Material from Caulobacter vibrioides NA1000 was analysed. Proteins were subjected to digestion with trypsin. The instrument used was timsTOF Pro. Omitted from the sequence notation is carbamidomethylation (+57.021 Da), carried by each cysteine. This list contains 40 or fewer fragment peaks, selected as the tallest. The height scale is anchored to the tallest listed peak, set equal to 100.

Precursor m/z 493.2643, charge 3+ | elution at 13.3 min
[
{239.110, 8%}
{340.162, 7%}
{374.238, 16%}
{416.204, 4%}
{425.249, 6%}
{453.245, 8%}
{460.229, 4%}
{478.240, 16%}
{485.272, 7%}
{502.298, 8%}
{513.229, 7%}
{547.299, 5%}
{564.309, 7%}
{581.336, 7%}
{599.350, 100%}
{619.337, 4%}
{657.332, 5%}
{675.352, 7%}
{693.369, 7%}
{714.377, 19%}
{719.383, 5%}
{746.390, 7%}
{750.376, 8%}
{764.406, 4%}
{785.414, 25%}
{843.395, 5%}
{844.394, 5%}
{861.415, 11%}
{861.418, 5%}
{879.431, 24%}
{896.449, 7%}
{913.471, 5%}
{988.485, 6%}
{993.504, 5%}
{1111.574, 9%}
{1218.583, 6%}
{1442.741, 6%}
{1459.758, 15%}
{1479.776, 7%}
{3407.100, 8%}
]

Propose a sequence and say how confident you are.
{"HTKPTQADPQGGIK": "almost certain"}

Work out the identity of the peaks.
y4 (374.238), y5 (502.298), y6 (599.350), y7 (714.377), y8 (785.414), y9 (913.471), y11 (1111.574), b2 (239.110), b6 (693.369), b7 (764.406), b8 (879.431), b12 (1218.583), y5-NH3 (485.272), y9-NH3 (896.449), b5-H2O (547.299), b6-H2O (675.352), b7-H2O (746.390), b8-H2O (861.418), b13-H2O^2 (657.332), int PQGG (340.162), int PQGGI (453.245), int PTQAD (513.229)

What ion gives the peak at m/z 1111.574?
m/z: 1111.574 | Ion: y11 | Description: the last 11 residues (PTQADPQGGIK), charge 1+